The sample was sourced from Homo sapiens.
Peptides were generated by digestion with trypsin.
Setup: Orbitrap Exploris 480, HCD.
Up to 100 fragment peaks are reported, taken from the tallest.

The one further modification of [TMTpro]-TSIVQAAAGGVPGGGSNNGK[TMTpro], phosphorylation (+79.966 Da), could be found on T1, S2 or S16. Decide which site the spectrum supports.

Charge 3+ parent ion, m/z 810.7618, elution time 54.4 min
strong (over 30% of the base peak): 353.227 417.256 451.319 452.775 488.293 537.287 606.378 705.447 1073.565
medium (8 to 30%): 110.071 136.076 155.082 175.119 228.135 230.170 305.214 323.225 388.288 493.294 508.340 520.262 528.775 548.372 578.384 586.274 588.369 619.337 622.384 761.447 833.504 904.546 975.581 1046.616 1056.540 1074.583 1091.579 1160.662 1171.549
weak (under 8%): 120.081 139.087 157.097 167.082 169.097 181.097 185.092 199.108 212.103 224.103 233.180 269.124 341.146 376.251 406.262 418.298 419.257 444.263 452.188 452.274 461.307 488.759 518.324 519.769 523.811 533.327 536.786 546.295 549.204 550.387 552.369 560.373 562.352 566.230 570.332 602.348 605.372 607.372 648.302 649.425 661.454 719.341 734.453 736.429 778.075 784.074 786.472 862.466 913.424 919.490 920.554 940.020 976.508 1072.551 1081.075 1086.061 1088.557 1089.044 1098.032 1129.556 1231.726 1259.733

Result: site S16, [TMTpro]-TSIVQAAAGGVPGGGS[Phospho]NNGK[TMTpro]. The assignment to S16 agrees with b3+ at 606.378, b4+ at 705.447 and b5+ at 833.504, while the assignment to S2 does not. b3+ at 606.378, b4+ at 705.447 and b5+ at 833.504 can be explained by S16 but not by T1.

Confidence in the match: 99%
Peaks accounted for: 537.287 = y9-H3PO4++; 606.378 = b3+; 1073.565 = y9-H3PO4+; 705.447 = b4+; 451.319 = y1+; 508.340 = y2+; 833.504 = b5+; 1160.662 = b10+; 305.214 = intact tag; 904.546 = b6+; 586.274 = y9++; 622.384 = y3+; 975.581 = b7+; 493.294 = b2+; 1171.549 = y9+; 155.082 = internal PG; 228.135 = internal VQ; 1046.616 = b8+; 588.369 = b3-H2O+; 578.384 = a3+; 736.429 = y4+; 1259.733 = b11+; 212.103 = internal PGG; 862.466 = y6-H3PO4+; 919.490 = y7-H3PO4+; 406.262 = b1+; 157.097 = internal GV; 1231.726 = a11+; 976.508 = y8-H3PO4+; 488.759 = y8-H3PO4++; 719.341 = y13-H2O++; 269.124 = internal PGGG